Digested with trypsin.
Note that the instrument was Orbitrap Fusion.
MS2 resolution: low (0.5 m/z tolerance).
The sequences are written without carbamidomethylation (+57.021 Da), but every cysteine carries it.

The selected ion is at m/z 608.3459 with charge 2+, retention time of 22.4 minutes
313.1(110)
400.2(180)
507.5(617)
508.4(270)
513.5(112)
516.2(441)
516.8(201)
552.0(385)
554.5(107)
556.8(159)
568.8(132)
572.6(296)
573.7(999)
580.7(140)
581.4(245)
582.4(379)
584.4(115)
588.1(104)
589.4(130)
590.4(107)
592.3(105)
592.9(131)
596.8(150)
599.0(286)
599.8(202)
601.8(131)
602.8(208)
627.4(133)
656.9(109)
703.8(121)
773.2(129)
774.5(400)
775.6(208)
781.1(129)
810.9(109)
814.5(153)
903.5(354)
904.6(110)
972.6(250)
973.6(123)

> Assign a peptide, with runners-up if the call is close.
LAQEFNIRPK
Est. probability: 0.99
Alternatives: -

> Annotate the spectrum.
  507.5 y_8-H2O^2+
  516.2 y_8^2+
  774.5 y_6
  552.0 y_9^2+
  903.5 y_7
  972.6 b_8
  775.6 y_6 isotope
  400.2 y_3
  627.4 y_5
  589.4 b_5
  973.6 b_8 isotope
  513.5 y_4
  313.1 b_3
  904.6 y_7 isotope